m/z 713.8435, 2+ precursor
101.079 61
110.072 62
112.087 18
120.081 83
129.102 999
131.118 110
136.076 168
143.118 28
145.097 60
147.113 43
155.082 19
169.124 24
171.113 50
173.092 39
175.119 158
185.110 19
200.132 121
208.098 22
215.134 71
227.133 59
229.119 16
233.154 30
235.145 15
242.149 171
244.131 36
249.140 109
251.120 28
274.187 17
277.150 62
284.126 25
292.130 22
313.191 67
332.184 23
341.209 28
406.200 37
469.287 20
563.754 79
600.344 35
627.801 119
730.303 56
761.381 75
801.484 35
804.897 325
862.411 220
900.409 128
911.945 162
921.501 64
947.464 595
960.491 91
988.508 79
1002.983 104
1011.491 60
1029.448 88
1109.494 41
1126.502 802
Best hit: TAKPEGLSYC(mmts)GVR, 99%
Formula: C60H99N17O19S2 | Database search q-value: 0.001 | Order taken from the database: T1-A2, G6-L7, S8-G11
Fragment assignments: 175.119 y1; 274.187 y2; 730.303 y6; 900.409 y8; 1029.448 y9; 1126.502 y10; 563.754 y10++; 627.801 y11++; 173.092 b2; 155.082 b2-H2O; 145.097 a2; 284.126 int(PEG); 112.087 R-NH3 immonium; 136.076 Y immonium

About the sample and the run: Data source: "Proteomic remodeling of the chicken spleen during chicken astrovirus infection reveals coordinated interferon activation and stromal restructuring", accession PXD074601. This one is from Gallus gallus. Experimental condition: strain: specific-pathogen-free White Leghorn; material: spleen; time: 4 days post-infection. Peptides were produced with trypsin as the protease. Acquired on Q Exactive.